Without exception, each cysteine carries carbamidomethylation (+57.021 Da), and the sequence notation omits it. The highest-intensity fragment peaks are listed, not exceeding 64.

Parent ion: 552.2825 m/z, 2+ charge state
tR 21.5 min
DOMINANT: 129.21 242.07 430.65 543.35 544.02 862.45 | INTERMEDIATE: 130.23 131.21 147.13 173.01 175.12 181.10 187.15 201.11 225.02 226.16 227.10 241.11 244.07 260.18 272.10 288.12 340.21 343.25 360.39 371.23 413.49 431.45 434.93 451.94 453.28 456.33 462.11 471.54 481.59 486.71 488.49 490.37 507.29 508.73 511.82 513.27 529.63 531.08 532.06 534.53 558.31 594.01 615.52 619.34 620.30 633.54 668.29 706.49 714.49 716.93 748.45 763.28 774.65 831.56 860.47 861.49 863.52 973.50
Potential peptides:
#1 LQNEETELK: 99%
PTMs: none
Formula: C46H78N12O19
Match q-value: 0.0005
Species: Methylorubrum extorquens
Residues the ladder does not order: L1-Q2, T6-E7
Matched peaks: 129.21 = y1-H2O, 147.13 = y1, 242.07 = b2, 260.18 = y2, 371.23 = y3-H2O, 490.37 = y4, 543.35 = prec-H2O^2, 619.34 = y5, 748.45 = y6, 862.45 = y7, 863.52 = y7 isotope, 973.50 = y8-NH3

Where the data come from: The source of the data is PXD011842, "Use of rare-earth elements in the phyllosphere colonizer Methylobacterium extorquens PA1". Taxon: Methylorubrum extorquens PA1. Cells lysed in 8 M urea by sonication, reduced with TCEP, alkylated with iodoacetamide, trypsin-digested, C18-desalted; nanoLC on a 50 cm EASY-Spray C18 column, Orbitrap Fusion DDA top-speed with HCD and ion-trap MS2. The proteins were cleaved with trypsin. Instrument = Orbitrap Fusion; fragmentation = HCD. Low-resolution MS/MS; allow 0.5 m/z on fragment masses.